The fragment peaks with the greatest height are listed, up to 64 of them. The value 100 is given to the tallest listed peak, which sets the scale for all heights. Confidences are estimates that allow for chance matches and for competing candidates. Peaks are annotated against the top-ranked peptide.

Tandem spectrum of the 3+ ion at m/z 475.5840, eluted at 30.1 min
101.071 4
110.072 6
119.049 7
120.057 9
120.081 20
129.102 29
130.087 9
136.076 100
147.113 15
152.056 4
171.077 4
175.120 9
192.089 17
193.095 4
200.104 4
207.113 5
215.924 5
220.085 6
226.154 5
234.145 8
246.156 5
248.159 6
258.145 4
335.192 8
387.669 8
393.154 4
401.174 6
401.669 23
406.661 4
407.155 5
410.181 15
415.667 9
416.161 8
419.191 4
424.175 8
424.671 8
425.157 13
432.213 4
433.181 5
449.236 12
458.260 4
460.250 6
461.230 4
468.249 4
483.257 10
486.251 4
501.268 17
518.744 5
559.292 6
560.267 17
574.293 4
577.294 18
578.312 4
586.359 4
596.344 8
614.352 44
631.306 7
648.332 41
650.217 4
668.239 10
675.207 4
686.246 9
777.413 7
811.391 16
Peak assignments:
ion	m/z
y1 +K	147.113
y2 +S	234.145
y3 +T	335.192
y4 +N	449.236
y5 +Q	577.294
y6 +A	648.332
y7 +Y	811.391
b2 +KP	226.154
b5 +STS	501.268
b6 +L	614.352
b7 +Y	777.413
y1-H2O	129.102
y1-NH3	130.087
y4-NH3	432.213
y5-NH3	560.267
y6-NH3	631.306
b5-H2O	483.257
b6-H2O	596.344
a6	586.359
int(AQ)	200.104
imm Q	101.071
imm Y	136.076
Sequence: KPSTSLYAQNTSK (high, 99%)
PTMs: none; Formula: C61H101N17O22; Precursor mass error: -0.4 ppm; Intensity explained: 57%; Cleavages seen: 9 of 12; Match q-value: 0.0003; Source protein: Outer membrane protein beta-barrel domain-containing protein (PBR_0920, D8DVC0); Protein positions: 183-195; Protein's organism: Segatella baroniae; Observed mass: 1423.730 Da; Order not shown by the fragments: K1-P2, S3-S5

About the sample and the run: Derived from Segatella baroniae B14. Proteins were proteolysed with trypsin. The instrument was Q Exactive HF, and the fragmentation method was HCD.